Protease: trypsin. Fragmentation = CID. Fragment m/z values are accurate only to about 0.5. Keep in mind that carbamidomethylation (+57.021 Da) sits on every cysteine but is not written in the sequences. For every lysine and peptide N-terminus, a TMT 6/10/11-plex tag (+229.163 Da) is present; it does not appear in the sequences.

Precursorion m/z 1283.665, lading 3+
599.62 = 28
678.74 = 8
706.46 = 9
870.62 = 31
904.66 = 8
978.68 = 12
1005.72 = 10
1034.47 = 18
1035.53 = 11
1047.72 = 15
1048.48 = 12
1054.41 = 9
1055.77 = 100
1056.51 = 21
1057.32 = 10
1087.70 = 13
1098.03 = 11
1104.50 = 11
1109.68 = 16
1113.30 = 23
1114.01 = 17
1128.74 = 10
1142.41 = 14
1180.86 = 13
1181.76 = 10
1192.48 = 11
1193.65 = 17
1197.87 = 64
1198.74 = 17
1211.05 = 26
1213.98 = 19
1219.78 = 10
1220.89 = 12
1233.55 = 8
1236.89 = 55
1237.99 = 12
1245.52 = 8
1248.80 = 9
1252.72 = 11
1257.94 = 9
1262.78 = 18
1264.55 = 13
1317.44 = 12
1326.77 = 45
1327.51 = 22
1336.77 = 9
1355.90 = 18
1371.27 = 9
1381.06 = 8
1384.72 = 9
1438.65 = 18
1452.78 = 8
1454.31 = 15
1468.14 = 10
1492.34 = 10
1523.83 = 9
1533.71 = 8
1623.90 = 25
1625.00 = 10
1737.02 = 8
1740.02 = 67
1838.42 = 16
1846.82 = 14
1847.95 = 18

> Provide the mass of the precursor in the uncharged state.
The expression (m/z − 1.00728) × 3 evaluates to 3847.973 Da.

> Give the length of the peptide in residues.
The peptide has 31 residues.

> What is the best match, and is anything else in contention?
YVLTGRYDSAPATDGSGTALGWTVAWKNNYR - 0.99

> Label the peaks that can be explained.
1109.68 y6, 1180.86 y7, 1381.06 y9, 1623.90 y11, 1737.02 y12, 904.66 y13²⁺, 1055.77 y17²⁺, 1113.30 y18²⁺, 1326.77 y23²⁺, 706.46 b4, 1197.87 b8, 599.62 b8²⁺, 1355.90 b10, 678.74 b10²⁺, 1452.78 b11, 1523.83 b12, 1740.02 b14, 870.62 b14²⁺, 1114.01 b20²⁺, 1142.41 b21²⁺, 1838.42 b30²⁺, 1262.78 y8-NH3, 1181.76 y7 isotope, 1198.74 b8 isotope

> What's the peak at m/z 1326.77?
It is y23²⁺ at m/z 1326.77: the last 23 residues (SAPATDGSGTALGWTVAWKNNYR), charge 2+.

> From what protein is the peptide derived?
Streptavidin (P22629, Streptomyces avidinii), residues 78 to 108.

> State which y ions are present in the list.
y6, y7, y9, y11, y12, y13, y17, y18 and y23.